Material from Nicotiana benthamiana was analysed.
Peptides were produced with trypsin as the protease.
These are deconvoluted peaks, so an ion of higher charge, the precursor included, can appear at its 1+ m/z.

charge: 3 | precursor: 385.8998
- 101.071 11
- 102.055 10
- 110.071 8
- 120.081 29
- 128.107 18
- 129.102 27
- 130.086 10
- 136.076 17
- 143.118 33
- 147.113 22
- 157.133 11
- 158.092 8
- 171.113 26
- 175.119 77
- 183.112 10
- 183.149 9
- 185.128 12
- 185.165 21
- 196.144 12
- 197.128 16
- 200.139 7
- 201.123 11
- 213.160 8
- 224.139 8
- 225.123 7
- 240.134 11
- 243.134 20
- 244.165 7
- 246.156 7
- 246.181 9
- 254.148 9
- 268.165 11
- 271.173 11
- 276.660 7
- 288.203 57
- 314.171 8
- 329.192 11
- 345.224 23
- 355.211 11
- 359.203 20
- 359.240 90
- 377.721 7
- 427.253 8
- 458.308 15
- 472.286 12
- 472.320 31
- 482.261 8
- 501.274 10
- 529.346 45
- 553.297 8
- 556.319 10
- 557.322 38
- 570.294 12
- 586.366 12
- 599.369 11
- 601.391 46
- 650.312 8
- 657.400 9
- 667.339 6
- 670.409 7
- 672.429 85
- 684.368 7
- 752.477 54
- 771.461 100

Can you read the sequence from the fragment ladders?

The uncharged mass of the precursor at m/z 385.8998 (3+) is 1154.678 Da.

y series from the C-terminal end, starting value H2O + H+ (19.018):
y1 175.119: +156.101 = R
y2 288.203: +113.084 = L/I
y3 359.240: +71.037 = A
y4 472.320: +113.080 = L/I
y5 586.366: +114.046 = N
y6 657.400: +71.034 = A
Taking the last y ion from MH+ leaves 498.28 = a gap (residues unknown)

What the steps support is (498.28 Da)ANLALR; they leave the rest open. Each L may be isoleucine.

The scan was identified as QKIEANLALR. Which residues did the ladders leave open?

QKIE weighs 498.280, for the gap of 498.28.
Peptide mass: 1154.677 Da (calculated).

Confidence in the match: 99%
Fragment annotation:
- y3, 359.240
- y1, 175.119
- y2, 288.203
- y4, 472.320
- b2-18^2, 120.081
- y5, 586.366
- b2-17, 240.134
- y2-17, 271.173
- a1, 101.071
- immonium E, 102.055
- y6, 657.400
- y1-17, 158.092
- b4-17, 482.261
- b5-17, 553.297
- internal-IEA, 314.171
- b6, 684.368
- b5-18^2, 276.660
- b6-17, 667.339